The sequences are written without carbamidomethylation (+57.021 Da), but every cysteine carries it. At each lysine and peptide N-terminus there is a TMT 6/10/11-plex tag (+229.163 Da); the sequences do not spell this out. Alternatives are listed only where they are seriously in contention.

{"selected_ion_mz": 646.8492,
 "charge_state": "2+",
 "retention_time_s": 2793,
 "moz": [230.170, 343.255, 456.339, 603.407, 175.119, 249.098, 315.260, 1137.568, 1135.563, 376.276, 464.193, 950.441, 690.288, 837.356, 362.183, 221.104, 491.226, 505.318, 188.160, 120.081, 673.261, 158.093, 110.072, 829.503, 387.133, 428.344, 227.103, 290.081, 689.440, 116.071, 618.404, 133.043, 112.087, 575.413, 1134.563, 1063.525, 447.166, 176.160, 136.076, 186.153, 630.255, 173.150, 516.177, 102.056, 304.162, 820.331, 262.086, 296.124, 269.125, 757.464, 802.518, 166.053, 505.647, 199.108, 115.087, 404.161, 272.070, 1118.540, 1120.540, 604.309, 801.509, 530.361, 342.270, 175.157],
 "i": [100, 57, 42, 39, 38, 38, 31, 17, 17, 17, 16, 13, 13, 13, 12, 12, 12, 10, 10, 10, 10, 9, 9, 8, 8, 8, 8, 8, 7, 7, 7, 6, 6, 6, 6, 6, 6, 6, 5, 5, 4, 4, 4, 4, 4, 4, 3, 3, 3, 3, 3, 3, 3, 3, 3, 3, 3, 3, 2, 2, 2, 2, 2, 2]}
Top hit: LIFPECER (99%)
Backbone bonds with an ion: 6 of 7
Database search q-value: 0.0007
Fragment annotation: 230.170 cleaved tag, 343.255 b1, 456.339 b2, 603.407 b3, 175.119 y1, 315.260 a1, 464.193 y3, 950.441 y7, 690.288 y5, 837.356 y6, 120.081 imm F, 673.261 y5-NH3, 158.093 y1-NH3, 829.503 b5, 387.133 int(PEC), 428.344 a2, 227.103 int(PE), 290.081 int(EC), 133.043 imm C(cam), 112.087 imm R-NH3, 575.413 a3, 447.166 y3-NH3, 516.177 int(PECE), 102.056 imm E, 304.162 y2, 820.331 y6-NH3, 262.086 int(EC-CO), 199.108 int(PE-CO), 272.070 int(EC-H2O), 801.509 a5

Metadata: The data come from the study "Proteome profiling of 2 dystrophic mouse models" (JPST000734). Taxon: Mus musculus. The sample: strain: C57BL/6 background; material: tibialis anterior muscle; health: mixed: healthy and Duchenne muscular dystrophy models; time: 16 weeks of age; multiplexed genotypes: wild type, mdx, mdx52 (3 mice each); fraction: IEF fraction 55. The sample was digested using trypsin. The peptide ions were fragmented by HCD; the mass spectrometer was Q Exactive.